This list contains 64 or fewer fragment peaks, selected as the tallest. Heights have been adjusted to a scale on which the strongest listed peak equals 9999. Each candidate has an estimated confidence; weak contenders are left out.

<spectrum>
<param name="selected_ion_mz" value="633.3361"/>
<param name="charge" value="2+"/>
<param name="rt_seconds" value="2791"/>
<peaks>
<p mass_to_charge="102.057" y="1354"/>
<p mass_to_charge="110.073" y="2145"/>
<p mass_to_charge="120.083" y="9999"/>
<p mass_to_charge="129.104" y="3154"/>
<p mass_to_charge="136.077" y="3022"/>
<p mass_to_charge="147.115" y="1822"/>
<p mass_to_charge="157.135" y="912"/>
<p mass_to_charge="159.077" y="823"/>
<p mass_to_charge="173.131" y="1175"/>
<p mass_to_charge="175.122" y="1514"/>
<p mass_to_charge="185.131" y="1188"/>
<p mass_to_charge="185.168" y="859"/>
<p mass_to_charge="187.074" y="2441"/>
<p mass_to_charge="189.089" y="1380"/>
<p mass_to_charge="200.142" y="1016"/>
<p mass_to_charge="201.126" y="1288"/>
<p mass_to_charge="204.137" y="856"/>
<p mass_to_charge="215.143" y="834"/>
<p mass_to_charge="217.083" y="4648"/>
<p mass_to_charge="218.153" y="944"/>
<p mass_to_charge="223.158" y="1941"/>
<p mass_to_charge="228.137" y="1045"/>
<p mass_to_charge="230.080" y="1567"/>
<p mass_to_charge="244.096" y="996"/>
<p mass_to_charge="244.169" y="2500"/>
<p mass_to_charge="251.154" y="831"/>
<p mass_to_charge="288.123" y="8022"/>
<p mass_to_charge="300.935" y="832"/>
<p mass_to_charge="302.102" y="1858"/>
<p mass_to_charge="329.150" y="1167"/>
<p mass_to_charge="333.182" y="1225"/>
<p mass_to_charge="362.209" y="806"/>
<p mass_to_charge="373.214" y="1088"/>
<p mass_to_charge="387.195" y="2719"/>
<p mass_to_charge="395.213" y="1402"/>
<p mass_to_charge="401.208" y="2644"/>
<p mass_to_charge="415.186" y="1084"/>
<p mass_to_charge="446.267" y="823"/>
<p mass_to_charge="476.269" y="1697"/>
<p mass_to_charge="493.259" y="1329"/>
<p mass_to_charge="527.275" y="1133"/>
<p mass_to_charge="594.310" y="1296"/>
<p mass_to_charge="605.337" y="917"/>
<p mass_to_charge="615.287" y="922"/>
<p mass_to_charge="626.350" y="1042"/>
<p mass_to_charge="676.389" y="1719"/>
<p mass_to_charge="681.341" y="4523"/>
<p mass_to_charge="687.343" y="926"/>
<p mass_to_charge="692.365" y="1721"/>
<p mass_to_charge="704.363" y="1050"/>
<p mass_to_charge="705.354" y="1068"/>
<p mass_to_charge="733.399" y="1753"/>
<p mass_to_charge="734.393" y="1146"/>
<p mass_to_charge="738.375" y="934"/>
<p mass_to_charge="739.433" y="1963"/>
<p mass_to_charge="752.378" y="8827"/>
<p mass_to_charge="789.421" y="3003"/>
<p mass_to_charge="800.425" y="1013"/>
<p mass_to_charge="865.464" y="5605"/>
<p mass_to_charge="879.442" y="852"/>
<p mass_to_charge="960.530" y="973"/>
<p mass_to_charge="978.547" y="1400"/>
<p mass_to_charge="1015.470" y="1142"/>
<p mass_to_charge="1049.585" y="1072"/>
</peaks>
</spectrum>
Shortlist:
1. SEALLASTGFNR (99%)
Precursor error: +13.0 ppm; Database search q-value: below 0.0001; From protein: Glucose-6-phosphate 1-dehydrogenase (zwf, A0AB35FZT4); Protein positions: 133-144; Taxon: Leuconostoc gelidum; Neutral mass: 1264.658 Da; Order taken from the database: S1-E2, G9-N11
Assignments:
m/z 120.08: imm. F
m/z 752.38: y7
m/z 288.12: b3
m/z 865.46: y8
m/z 217.08: b2
m/z 681.34: y6
m/z 401.21: b4
m/z 175.12: y1
m/z 978.55: y9
m/z 189.09: a2
m/z 102.06: imm. E
m/z 493.26: y4
m/z 594.31: y5
m/z 185.13: int AL
m/z 373.21: a4
m/z 1049.59: y10
m/z 960.53: y9-H2O
m/z 157.14: int AL-CO
m/z 159.08: int AS
Further peaks fit a co-eluting peptide: KLAEGAYINFPSGSVTGGK, charge 3, m/z 632.67; its peaks: y1 147.12, y2 204.14, y4 362.21, y7 605.34, y8 692.37, b7 733.40, y9 789.42

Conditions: Sample details: material: bacterial cells; medium: meat simulation medium; time: exponential growth phase. Proteins were subjected to digestion with trypsin. MS instrument: Q Exactive HF-X | fragmentation: HCD.